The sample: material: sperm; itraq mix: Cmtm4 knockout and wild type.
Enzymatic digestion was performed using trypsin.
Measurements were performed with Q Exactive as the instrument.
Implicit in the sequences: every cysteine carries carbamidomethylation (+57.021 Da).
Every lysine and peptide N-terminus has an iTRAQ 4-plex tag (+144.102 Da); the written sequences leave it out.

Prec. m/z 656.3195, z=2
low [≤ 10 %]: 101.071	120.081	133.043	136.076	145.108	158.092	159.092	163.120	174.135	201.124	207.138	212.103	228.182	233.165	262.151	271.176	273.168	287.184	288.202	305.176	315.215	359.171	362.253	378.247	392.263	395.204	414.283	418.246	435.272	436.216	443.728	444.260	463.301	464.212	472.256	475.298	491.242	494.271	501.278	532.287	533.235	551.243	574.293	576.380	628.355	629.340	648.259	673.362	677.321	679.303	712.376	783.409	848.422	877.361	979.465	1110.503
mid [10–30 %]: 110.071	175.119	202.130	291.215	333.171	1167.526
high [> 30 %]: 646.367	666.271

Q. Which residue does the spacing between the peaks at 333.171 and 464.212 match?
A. The residue mass of methionine (M) is 131.040, which matches the gap of 131.041.

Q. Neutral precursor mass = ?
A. 1310.624 Da, the result of (m/z minus 1.00728) times 2.

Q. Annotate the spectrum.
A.
120.081	immonium F
145.108	tag ion
158.092	y1-17
174.135	a1
175.119	y1
202.130	b1
212.103	PN internal
271.176	y2-17
288.202	y2
305.176	a2
333.171	b2
359.171	PNF internal
418.246	y3-17
435.272	y3
436.216	a3
464.212	b3
472.256	PNFL internal
532.287	y4-17
533.235	b4-18
551.243	b4
629.340	y5-17
646.367	y5
648.259	b5-18
666.271	b5
848.422	y7
877.361	b7
979.465	y8
1110.503	y9

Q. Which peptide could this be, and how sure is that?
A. GMMSDPNFLR
Match probability: 0.99

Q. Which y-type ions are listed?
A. y1, y2, y3, y5, y7, y8 and y9.

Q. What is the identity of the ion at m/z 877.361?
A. The ion at m/z 877.361 is b7, corresponding to the first 7 residues (GMMSDPN), charge 1+.